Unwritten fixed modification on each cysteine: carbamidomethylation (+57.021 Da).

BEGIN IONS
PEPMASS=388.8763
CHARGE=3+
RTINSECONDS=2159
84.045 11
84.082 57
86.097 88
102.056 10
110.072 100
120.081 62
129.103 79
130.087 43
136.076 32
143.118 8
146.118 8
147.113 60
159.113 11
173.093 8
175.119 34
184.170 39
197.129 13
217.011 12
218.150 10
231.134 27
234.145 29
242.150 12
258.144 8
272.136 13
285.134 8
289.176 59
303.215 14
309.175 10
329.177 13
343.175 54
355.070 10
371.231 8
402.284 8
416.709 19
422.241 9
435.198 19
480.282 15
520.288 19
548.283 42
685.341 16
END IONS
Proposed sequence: RDYLHFVSK, very strong
Elemental formula: C54H81N15O14
Calculated monoisotopic mass: 1163.6087 Da
Mass error: -1.4 ppm
Intensity explained: 70%
Bonds covered: 7 of 8
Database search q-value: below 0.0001
Protein's organism: Ectocarpus siliculosus
Residues the ladder does not order: R1-D2
Peak identities:
m/z 84.082: imm K-NH3
m/z 86.097: imm L/I
m/z 110.072: imm H
m/z 120.081: imm F
m/z 129.103: y1-H2O
m/z 130.087: y1-NH3
m/z 136.076: imm Y
m/z 147.113: y1
m/z 234.145: y2
m/z 272.136: b2
m/z 285.134: int. HF
m/z 309.175: y5++
m/z 343.175: b5++
m/z 416.709: b6++
m/z 435.198: b3
m/z 480.282: y4
m/z 520.288: a4
m/z 548.283: b4
m/z 685.341: b5

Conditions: The material is from Ectocarpus siliculosus. Conditions of this sample: strain: Ec32; material: histones from isolated nuclei; extract: acid-extracted histones, SDS-PAGE gel band, protease digest. Protease for the digest: trypsin. Instrument: Q Exactive HF-X; fragmentation: HCD.